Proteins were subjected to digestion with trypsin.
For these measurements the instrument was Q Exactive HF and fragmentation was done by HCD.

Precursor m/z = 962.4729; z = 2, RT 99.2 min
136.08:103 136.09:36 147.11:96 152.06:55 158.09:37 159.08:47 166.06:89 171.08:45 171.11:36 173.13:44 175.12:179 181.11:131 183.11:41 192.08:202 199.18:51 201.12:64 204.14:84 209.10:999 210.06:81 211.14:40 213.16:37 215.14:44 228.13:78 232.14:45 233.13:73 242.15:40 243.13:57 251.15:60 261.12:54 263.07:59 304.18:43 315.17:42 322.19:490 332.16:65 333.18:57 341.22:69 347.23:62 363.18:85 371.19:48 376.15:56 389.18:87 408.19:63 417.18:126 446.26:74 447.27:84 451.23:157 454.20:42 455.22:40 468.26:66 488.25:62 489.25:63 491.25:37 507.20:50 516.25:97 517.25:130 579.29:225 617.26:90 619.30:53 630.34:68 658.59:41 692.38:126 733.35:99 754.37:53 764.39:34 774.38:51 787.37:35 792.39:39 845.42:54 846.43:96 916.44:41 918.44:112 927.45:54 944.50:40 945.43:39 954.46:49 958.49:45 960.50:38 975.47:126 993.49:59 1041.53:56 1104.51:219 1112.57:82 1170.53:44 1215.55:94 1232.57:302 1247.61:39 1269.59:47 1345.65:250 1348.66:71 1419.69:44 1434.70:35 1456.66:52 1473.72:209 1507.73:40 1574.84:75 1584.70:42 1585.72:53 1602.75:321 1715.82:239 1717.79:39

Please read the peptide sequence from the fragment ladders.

Precursor m/z 962.4729, charge 2+, neutral mass 1922.931 Da.

y ions, from the C-terminus, starting at water plus a proton (19.018):
y1 175.12: +156.10 = R
y2 232.14: +57.02 = G
y3 363.18: +131.04 = M
y4 491.25: +128.07 = Q
y5 619.30: +128.05 = Q
y6 733.35: +114.05 = N
y7 846.43: +113.08 = L/I
y8 975.47: +129.04 = E
y9 1104.51: +129.04 = E
y10 1232.57: +128.06 = Q
y11 1345.65: +113.08 = L/I
y12 1473.72: +128.07 = Q
y13 1602.75: +129.03 = E
y14 1715.82: +113.07 = L/I
Whole peptide (MH+) minus the last y ion: 208.12 = a gap (residues unknown)

Beginning at a proton (1.007), read the b ions from the N-terminus:
b2 209.10: +208.09 = tentatively A + H, order unknown
b3 322.19: +113.09 = L/I
b4 451.23: +129.04 = E
b5 579.29: +128.06 = Q
b6 692.38: +113.09 = L/I

So far the sequence reads <208.09>LEQLQEELNQQMGR, with masses in place of the unread parts. Each L may be isoleucine.

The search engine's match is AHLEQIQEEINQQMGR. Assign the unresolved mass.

208.09 Da is AH, whose residues add up to 208.096.
Whole peptide: calculated 1922.927 Da, measured 1922.931.

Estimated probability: 99%
Explained peaks: y1-NH3 at 158.09; y1 at 175.12; a2 at 181.11; b2 at 209.10; internal LE-CO at 215.14; internal IN at 228.13; y2 at 232.14; internal QI at 242.15; internal LE at 243.13; internal HL at 251.15; b3-H2O at 304.18; b3 at 322.19; y3 at 363.18; internal LEQ at 371.19; b4 at 451.23; y4 at 491.25; b5 at 579.29; y5 at 619.30; b6 at 692.38; y6 at 733.35; y7 at 846.43; y15-NH3^2 at 918.44; y8 at 975.47; y9 at 1104.51; y10-NH3 at 1215.55; y10 at 1232.57; y11 at 1345.65; y12-NH3 at 1456.66; y12 at 1473.72; y13-NH3 at 1585.72; y13 at 1602.75; y14 at 1715.82